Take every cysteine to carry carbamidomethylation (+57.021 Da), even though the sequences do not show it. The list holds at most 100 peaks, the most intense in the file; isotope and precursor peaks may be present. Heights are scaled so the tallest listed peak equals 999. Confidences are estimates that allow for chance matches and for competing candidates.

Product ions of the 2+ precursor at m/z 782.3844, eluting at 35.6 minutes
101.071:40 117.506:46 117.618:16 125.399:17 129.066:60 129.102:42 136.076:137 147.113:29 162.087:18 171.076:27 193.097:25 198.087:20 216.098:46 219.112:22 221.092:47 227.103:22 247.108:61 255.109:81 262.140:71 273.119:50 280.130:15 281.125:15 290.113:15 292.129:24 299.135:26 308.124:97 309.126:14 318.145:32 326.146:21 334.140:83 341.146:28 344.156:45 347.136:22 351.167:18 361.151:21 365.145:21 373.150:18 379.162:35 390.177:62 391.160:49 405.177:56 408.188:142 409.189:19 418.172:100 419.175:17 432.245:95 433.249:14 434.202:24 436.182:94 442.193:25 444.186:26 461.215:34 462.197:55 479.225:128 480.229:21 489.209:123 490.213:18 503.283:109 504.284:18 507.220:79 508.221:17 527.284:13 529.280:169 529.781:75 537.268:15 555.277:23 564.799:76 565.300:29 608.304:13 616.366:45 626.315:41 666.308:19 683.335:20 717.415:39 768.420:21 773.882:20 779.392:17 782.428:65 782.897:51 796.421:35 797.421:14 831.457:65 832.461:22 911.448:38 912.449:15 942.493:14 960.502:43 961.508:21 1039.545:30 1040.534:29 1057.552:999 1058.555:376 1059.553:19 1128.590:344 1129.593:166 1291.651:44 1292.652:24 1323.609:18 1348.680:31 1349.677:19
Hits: {"GASGYAPENTLAGIDK": "firm"}
Modified residues: none | Molecular formula: C67H106N18O25 | Precursor error: -2.2 ppm | Intensity explained: 79% | Bonds covered: 13 of 15 | From protein: Hydrolase (ScoT_52470, A0AA37C212) | Residues: 66-81 | Protein's organism: Streptomyces albidoflavus | Neutral mass: 1562.754 Da
Fragment assignments:
101.071 → a(2)
129.066 → b(2)
129.102 → y(1)-H2O
136.076 → immonium Y
147.113 → y(1)
193.097 → internal-GY-CO
198.087 → b(3)-H2O
216.098 → b(3)
221.092 → internal-GY
227.103 → internal-PE
255.109 → b(4)-H2O
262.140 → y(2)
273.119 → b(4)
290.113 → internal-SGY-H2O
292.129 → internal-GYA
308.124 → internal-SGY
309.126 → internal-SGY M+1
341.146 → internal-PEN
379.162 → internal-ASGY
408.188 → a(5)
409.189 → a(5) M+1
418.172 → b(5)-H2O
419.175 → b(5)-H2O M+1
432.245 → y(4)
433.249 → y(4) M+1
436.182 → b(5)
442.193 → internal-PENT
479.225 → a(6)
480.229 → a(6) M+1
489.209 → b(6)-H2O
490.213 → b(6)-H2O M+1
503.283 → y(5)
504.284 → y(5) M+1
507.220 → b(6)
508.221 → b(6) M+1
529.280 → y(10)++
529.781 → y(10)++ M+1
555.277 → internal-PENTL
564.799 → y(11)++
565.300 → y(11)++ M+1
616.366 → y(6)
626.315 → internal-PENTLA
717.415 → y(7)
831.457 → y(8)
832.461 → y(8) M+1
942.493 → y(9)-H2O
960.502 → y(9)
961.508 → y(9) M+1
1039.545 → y(10)-H2O
1040.534 → y(10)-NH3
1057.552 → y(10)
1058.555 → y(10) M+1
1059.553 → y(10) M+2
1128.590 → y(11)
1129.593 → y(11) M+1
1291.651 → y(12)
1292.652 → y(12) M+1
1348.680 → y(13)
1349.677 → y(13) M+1

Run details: enzyme=trypsin. MS instrument: Orbitrap Exploris 480 | fragmentation: HCD.